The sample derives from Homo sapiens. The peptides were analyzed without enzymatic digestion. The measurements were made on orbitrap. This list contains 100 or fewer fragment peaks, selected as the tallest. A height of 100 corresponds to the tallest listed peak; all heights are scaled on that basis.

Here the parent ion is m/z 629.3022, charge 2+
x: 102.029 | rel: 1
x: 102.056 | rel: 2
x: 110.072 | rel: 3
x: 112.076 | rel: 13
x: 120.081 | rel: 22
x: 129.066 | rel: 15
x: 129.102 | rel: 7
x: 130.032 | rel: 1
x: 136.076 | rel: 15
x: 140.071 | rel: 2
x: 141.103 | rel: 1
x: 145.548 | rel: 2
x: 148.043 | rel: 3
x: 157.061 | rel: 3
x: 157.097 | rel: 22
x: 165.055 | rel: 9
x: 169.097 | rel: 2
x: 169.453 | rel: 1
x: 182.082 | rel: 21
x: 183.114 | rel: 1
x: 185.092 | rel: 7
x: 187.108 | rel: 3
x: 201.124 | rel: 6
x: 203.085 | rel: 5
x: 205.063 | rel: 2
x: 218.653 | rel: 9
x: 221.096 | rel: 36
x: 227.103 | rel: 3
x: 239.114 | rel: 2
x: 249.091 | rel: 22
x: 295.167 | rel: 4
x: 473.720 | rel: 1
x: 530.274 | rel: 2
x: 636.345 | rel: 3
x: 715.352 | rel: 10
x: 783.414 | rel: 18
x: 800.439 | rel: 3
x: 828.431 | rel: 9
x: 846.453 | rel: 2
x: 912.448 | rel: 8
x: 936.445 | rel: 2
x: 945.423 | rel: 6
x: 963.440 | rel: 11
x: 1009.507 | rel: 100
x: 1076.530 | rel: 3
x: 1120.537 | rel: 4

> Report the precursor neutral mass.
1256.590 Da, obtained as 2 × (m/z − 1.00728).

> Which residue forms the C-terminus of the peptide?
Y, that is, tyrosine.

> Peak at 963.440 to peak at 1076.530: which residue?
A gap of 113.090 fits leucine or isoleucine (L/I), residue mass 113.084.

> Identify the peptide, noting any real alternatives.
M(+15.99)TPEFRNALY
Posterior probability: 99%

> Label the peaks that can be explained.
  102.056 E immonium
  120.081 F immonium
  136.076 Y immonium
  182.082 y1+
  185.092 b2-CH4SO+
  221.096 a2+
  227.103 internal-PE
  249.091 b2+
  295.167 y2+
  530.274 internal-PEFR
  636.345 y5+
  715.352 internal-PEFRNA
  783.414 y6+
  912.448 y7+
  945.423 b8-H2O+
  963.440 b8+
  1009.507 y8+
  1076.530 b9+

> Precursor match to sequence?
The error is +3.1 ppm, given a calculated m/z of 629.3003.

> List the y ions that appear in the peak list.
y1, y2, y5, y6, y7 and y8.

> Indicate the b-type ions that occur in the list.
b2, b8 and b9.